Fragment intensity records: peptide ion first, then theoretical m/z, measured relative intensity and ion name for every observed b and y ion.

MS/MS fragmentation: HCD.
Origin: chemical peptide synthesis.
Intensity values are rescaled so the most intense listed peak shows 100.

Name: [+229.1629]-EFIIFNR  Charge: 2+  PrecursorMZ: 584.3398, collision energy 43
175.119(65.0) (y1)
289.162(10.0) (y2)
359.213(51.0) (b1)
436.230(12.0) (y3)
506.281(94.0) (b2)
549.314(13.0) (y4)
619.365(100.0) (b3)
662.398(8.0) (y5)
732.449(32.0) (b4)
809.467(20.0) (y6)
879.518(3.0) (b5)

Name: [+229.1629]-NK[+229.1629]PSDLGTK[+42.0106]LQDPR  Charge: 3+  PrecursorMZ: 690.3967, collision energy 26
175.119(2.0) (y1)
272.172(100.0) (y2)
351.239(2.0) (b2++)
500.795(12.0) (b5++)
557.337(2.0) (b6++)
636.372(1.0) (b8++)
701.471(2.0) (b2)
721.424(7.0) (b9++)
777.966(5.0) (b10++)
798.447(1.0) (y6)
841.996(3.0) (b11++)
899.495(84.0) (y7)
956.516(4.0) (y8)
1000.583(2.0) (b5)
1069.600(2.0) (y9)

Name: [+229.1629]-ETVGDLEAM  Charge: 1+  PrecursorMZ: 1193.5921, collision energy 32
359.213(20.0) (b1)
460.260(27.0) (b2)
463.222(1.0) (y4)
559.329(21.0) (b3)
616.350(10.0) (b4)
731.377(100.0) (b5)
844.461(22.0) (b6)
973.504(48.0) (b7)
1044.541(18.0) (b8)

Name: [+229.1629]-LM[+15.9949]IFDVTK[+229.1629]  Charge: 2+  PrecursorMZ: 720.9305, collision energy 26
343.254(47.0) (b1)
376.276(29.0) (y1)
477.323(24.0) (y2)
490.290(22.0) (b2)
576.392(100.0) (y3)
603.374(21.0) (b3)
691.419(28.0) (y4)
750.442(13.0) (b4)
838.487(38.0) (y5)
865.469(58.0) (b5)
951.571(20.0) (y6)
964.538(12.0) (b6)
1065.585(7.0) (b7)
1098.607(20.0) (y7)

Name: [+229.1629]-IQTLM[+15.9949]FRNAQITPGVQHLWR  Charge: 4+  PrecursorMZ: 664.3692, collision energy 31
175.119(6.0) (y1)
306.174(9.0) (y4++)
343.254(4.0) (b1)
361.198(15.0) (y2)
370.204(3.0) (y5++)
419.738(3.0) (y6++)
448.248(2.0) (y7++)
471.313(2.0) (b2)
474.282(14.0) (y3)
496.775(70.0) (y8++)
547.299(9.0) (y9++)
568.328(1.0) (b7++)
572.361(8.0) (b3)
603.841(2.0) (y10++)
611.341(29.0) (y4)
625.350(6.0) (b8++)
660.868(18.0) (b9++)
685.445(3.0) (b4)
724.898(92.0) (b10++)
727.732(5.0) (b17+++)
739.400(25.0) (y5)
781.440(58.0) (b11++)
827.453(3.0) (b19+++)
831.964(63.0) (b12++)
832.480(56.0) (b5)
838.468(5.0) (y6)
895.490(15.0) (y7)
909.001(20.0) (b14++)
958.535(11.0) (b15++)
992.542(100.0) (y8)
1022.564(9.0) (b16++)
1093.590(9.0) (y9)

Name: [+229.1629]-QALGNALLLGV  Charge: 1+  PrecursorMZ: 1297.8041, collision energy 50
358.229(100.0) (b1)
401.276(19.0) (y4)
429.266(45.0) (b2)
514.360(8.0) (y5)
542.350(14.0) (b3)
599.371(12.0) (b4)
713.414(13.0) (b5)
756.461(1.0) (y8)
784.451(1.0) (b6)

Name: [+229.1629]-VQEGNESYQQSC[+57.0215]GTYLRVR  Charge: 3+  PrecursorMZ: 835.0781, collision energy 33
175.119(100.0) (y1)
272.190(6.8) (y4++)
274.187(32.4) (y2)
329.239(87.8) (b1)
353.722(10.8) (y5++)
404.245(6.8) (y6++)
430.288(5.4) (y3)
432.756(21.6) (y7++)
457.297(43.2) (b2)
512.771(10.8) (y8++)
543.373(4.1) (y4)
556.287(17.6) (y9++)
586.340(55.4) (b3)
620.317(13.5) (y10++)
643.361(16.2) (b4)
684.346(13.5) (y11++)
757.404(39.2) (b5)
765.878(16.2) (y12++)
809.394(97.3) (y13++)
864.505(13.5) (y7)
873.915(8.1) (y14++)
886.447(90.5) (b6)
959.447(50.0) (y16++)
973.479(79.7) (b7)
1023.969(23.0) (y17++)
1087.998(64.8) (y18++)
1111.568(12.2) (y9)
1115.523(21.6) (b17++)
1136.542(41.9) (b8)
1165.058(35.1) (b18++)
1264.601(25.7) (b9)
1392.659(6.8) (b10)

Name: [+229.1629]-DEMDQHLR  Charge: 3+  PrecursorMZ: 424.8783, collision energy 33
175.119(46.0) (y1)
213.135(37.0) (y3++)
277.164(7.0) (y4++)
288.203(71.0) (y2)
334.677(5.0) (y5++)
345.197(29.0) (b1)
400.198(4.0) (y6++)
425.262(59.0) (y3)
464.719(1.0) (y7++)
474.240(100.0) (b2)
493.216(3.0) (b6++)
553.320(20.0) (y4)
605.280(26.0) (b3)
668.347(16.0) (y5)
720.307(66.0) (b4)
799.388(2.0) (y6)
848.366(12.0) (b5)

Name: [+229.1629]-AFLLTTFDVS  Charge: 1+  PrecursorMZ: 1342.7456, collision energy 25
301.207(9.0) (b1)
448.276(19.0) (b2)
561.360(44.0) (b3)
674.444(74.0) (b4)
775.492(55.0) (b5)
876.539(40.0) (b6)
1023.608(24.0) (b7)
1042.546(2.0) (y9)
1138.635(100.0) (b8)
1237.703(88.0) (b9)

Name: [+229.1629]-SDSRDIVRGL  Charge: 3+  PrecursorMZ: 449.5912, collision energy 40
132.102(7.0) (y1)
189.123(7.0) (y2)
317.202(14.0) (b1)
338.185(4.0) (b4++)
345.224(8.0) (y3)
395.698(30.0) (b5++)
414.756(1.0) (y7++)
432.229(100.0) (b2)
444.293(25.0) (y4)
452.240(8.0) (b6++)
458.272(56.0) (y8++)
501.775(5.0) (b7++)
515.786(2.0) (y9++)
519.261(6.0) (b3)
557.377(18.0) (y5)
672.404(20.0) (y6)